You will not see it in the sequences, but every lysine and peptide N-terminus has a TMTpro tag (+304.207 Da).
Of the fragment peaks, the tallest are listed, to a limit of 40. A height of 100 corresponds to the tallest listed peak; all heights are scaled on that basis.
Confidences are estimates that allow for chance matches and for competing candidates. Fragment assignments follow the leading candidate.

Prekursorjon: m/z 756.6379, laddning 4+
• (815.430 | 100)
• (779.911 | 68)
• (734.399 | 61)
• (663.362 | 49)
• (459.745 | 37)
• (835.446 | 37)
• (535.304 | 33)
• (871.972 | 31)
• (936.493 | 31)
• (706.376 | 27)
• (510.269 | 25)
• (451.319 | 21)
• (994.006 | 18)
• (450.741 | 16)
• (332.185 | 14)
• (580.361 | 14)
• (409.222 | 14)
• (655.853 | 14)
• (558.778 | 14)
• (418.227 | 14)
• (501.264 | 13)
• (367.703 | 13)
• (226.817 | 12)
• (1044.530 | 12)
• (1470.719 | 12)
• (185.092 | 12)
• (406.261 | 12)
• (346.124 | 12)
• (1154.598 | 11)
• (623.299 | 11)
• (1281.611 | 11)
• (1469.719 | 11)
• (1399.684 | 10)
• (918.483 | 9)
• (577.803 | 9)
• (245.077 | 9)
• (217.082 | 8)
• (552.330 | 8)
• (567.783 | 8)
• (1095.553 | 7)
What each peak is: 451.319 [y1] | 580.361 [y2] | 1154.598 [y7] | 577.803 [y7²⁺] | 655.853 [y8²⁺] | 706.376 [y9²⁺] | 779.911 [y10²⁺] | 815.430 [y11²⁺] | 871.972 [y12²⁺] | 994.006 [y14²⁺] | 1044.530 [y15²⁺] | 406.261 [b1] | 535.304 [b2] | 663.362 [b3] | 734.399 [b4] | 835.446 [b5] | 936.493 [b6] | 1281.611 [b9] | 918.483 [b6-H2O] | 217.082 [int(TD)] | 245.077 [int(DE)] | 346.124 [int(TDE)]
Suggested sequence: TEQATTTDELAFTRPYGEQEK (prob. 99%)
PTMs: only the fixed ones | Calculated mass: 3022.5381 Da | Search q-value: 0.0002

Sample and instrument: Proteolytic enzyme: trypsin. These spectra were measured on Orbitrap Fusion Lumos.